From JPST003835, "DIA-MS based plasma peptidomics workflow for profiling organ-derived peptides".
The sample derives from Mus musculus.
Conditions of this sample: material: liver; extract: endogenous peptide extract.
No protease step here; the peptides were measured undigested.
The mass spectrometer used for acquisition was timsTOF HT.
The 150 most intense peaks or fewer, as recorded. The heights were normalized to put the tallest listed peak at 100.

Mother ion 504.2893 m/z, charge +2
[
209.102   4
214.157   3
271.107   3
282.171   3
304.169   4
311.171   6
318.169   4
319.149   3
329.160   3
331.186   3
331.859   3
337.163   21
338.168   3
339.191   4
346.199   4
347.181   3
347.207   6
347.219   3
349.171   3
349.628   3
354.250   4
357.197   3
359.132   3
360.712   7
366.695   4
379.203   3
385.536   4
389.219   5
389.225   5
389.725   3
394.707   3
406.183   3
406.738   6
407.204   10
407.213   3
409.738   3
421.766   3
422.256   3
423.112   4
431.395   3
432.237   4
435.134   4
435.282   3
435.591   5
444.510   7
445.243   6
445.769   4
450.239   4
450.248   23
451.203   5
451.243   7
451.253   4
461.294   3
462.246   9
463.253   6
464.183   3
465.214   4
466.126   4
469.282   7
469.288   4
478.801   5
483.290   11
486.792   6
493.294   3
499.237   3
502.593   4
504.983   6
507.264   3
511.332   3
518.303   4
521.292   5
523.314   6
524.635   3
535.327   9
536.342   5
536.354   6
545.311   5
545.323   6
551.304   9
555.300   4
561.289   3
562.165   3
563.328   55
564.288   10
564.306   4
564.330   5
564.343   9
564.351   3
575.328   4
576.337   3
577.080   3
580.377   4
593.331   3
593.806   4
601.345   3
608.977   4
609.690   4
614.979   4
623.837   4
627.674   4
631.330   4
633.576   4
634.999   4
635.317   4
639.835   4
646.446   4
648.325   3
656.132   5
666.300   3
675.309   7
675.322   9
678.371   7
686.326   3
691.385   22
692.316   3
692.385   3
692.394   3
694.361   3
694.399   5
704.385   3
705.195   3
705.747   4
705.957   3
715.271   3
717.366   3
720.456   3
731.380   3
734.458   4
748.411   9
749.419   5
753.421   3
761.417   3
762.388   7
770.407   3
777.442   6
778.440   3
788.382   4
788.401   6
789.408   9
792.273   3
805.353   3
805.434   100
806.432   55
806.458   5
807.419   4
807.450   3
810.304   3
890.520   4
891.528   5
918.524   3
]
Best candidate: AHQLIQGGLA [99%]
Explained intensity: 43%; From protein: Sterol carrier protein 2 (Scp2, P32020); Species: Mus musculus; Neutral mass: 1006.564 Da; Order taken from the database: A1-H2
Peak annotations: {"445.24": "y5", "209.10": "b2", "337.16": "b3", "450.25": "b4", "563.33": "b5", "282.17": "b5++", "691.39": "b6", "346.20": "b6++", "748.41": "b7", "805.43": "b8", "918.52": "b9", "319.15": "b3-H2O", "432.24": "b4-H2O", "545.32": "b5-H2O", "731.38": "b7-NH3", "788.40": "b8-NH3", "394.71": "b8-NH3++", "451.24": "b9-NH3++", "777.44": "a8", "890.52": "a9", "483.29": "QLIQ internal", "338.17": "b3 iso1", "451.25": "b4 iso1", "564.33": "b5 iso1", "692.39": "b6 iso1", "692.39": "b6 iso1", "749.42": "b7 iso1", "778.44": "a8 iso1", "806.43": "b8 iso1"}